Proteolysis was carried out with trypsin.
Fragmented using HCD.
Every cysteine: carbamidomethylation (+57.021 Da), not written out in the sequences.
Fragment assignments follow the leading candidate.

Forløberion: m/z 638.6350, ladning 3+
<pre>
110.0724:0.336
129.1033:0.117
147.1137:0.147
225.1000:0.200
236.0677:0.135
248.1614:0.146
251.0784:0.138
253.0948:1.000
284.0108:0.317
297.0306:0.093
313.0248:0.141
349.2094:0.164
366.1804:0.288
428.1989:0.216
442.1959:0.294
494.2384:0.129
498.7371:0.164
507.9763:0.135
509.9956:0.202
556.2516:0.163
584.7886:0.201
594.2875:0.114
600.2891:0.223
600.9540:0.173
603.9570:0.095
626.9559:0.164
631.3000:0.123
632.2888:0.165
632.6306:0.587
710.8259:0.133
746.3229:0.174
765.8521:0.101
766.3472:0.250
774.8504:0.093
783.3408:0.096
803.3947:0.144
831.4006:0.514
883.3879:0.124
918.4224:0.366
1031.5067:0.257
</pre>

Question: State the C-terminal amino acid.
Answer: Lysine, K.

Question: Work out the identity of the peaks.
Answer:
110.0724	imm(H)
129.1033	y1-H2O
147.1137	y1
225.1000	a2
248.1614	y2
253.0948	b2
349.2094	y3
366.1804	b3
442.1959	b7²⁺
494.2384	b4
498.7371	b8²⁺
556.2516	b9²⁺
584.7886	y10²⁺
600.2891	y15³⁺
631.3000	b5
632.6306	prec-H2O³⁺
710.8259	y12²⁺
746.3229	b6
765.8521	y13-H2O²⁺
766.3472	y13-NH3²⁺
774.8504	y13²⁺
783.3408	b13²⁺
803.3947	y7
831.4006	y14²⁺
883.3879	b7
918.4224	y8
1031.5067	y9

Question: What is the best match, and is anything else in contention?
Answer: DHLQHDHLDSTHETTK
Match probability: 0.99
Other possibilities: none